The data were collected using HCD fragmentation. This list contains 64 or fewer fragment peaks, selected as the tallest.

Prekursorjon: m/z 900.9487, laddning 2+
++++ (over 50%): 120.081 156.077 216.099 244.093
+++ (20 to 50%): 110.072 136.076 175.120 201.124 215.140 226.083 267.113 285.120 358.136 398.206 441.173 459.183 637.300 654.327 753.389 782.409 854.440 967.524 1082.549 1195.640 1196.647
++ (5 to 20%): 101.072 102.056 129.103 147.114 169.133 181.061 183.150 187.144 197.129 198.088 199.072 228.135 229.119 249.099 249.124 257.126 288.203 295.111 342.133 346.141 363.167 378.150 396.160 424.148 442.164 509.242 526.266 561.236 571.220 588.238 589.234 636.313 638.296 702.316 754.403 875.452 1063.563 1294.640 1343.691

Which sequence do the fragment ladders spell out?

Precursor m/z 900.9487 at 2+ works out to 1799.883 Da neutral mass.

y series, reading in from the C-terminus, initial value water plus a proton (19.018):
y1 156.077: +137.059 = H
y2 285.120: +129.043 = E
y3 398.206: +113.086 = L/I
y4 526.266: +128.060 = Q
y5 654.327: +128.061 = Q
y6 753.389: +99.062 = V
y7 854.440: +101.051 = T
y8 967.524: +113.084 = L/I
y9 1082.549: +115.025 = D
y10 1195.640: +113.091 = L/I
The whole peptide (MH+) lies 605.25 above the last y ion, matching a stretch that the mass alone does not identify

b series, read from the N-terminus, starting from a proton (1.007):
b2 244.093: +243.086 = a mass that would fit D + Q, or E + N, or G + W
b3 358.136: +114.043 = N
b4 459.183: +101.047 = T

b 459.183 plus y 1195.640 differs from the neutral mass plus two protons by 147.07 = F

Partial sequence: [243.086]NTFLDLTVQQLEH. Mass does not tell L from I, so L stands for either.

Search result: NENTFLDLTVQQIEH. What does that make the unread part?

243.086 = NE (calculated 243.086)
The peptide's calculated mass is 1799.869 Da.

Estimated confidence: 0.99
Fragment annotation: y1 at 156.077, y2 at 285.120, y3 at 398.206, y4 at 526.266, y5 at 654.327, y6 at 753.389, y7 at 854.440, y8 at 967.524, y9 at 1082.549, y10 at 1195.640, b2 at 244.093, b3 at 358.136, b4 at 459.183, y2-18 at 267.113, y4-17 at 509.242, y5-18 at 636.313, y5-17 at 637.300, b2-18 at 226.083, b4-18 at 441.173, b4-17 at 442.164, b5-18 at 588.238, b5-17 at 589.234, b6-17 at 702.316, a2 at 216.099, int(LT-28) at 187.144, int(LT-18) at 197.129, int(TV) at 201.124, int(LT) at 215.140, int(VQ) at 228.135, int(LD) at 229.119, int(TF) at 249.124, int(QQ) at 257.126, int(NTF) at 363.167, imm. Q at 101.072, imm. E at 102.056, imm. H at 110.072, imm. F at 120.081, y10 isotope at 1196.647